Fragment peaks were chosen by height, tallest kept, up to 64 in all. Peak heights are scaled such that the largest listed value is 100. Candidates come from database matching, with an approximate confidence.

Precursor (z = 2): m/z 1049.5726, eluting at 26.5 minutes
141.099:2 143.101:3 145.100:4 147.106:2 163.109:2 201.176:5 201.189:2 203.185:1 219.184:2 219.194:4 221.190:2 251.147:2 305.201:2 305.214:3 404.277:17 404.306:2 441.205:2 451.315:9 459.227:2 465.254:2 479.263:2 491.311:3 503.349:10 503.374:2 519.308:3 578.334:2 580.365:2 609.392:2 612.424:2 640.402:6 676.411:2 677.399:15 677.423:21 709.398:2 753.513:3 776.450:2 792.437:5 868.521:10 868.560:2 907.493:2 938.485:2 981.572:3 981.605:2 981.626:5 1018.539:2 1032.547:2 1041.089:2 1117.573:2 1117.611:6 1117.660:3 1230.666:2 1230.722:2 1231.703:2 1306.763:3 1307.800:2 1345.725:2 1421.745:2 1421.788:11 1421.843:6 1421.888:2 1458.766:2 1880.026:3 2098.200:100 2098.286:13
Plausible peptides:
#1 [iTRAQ8plex]-VVHLDLPIDDPEK[iTRAQ8plex] (0.99)
Molecular formula: C81[13C]14H156N22[15N]2O28; Precursor mass error: -29.8 ppm; Share of listed intensity explained: 63%; Order taken from the database: P7-D9
What each peak is: precursor+ at 2098.20, y(3)+ at 677.42, b(1)+ at 404.28, b(10)+ at 1421.79, b(2)+ at 503.35, b(5)+ at 868.52, y(1)+ at 451.32, y(7)+ at 1117.61, b(3)+ at 640.40, y(4)+ at 792.44, b(9)+ at 1306.76, b(6)++ at 491.31, intact tag at 305.21, y(2)+ at 580.37, b(6)+ at 981.61, precursor-NH3++ at 1041.09, y(8)+ at 1230.67, a(3)+ at 612.42, y(9)+ at 1345.73, internal-HLDL at 479.26

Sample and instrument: Origin (species): Arachis hypogaea. The sample: run type: fraction series; material: shell; extract: high-pH reversed-phase peptide fraction; itraq channels: mixed treatment conditions. Digested with trypsin. MS used: TripleTOF 5600.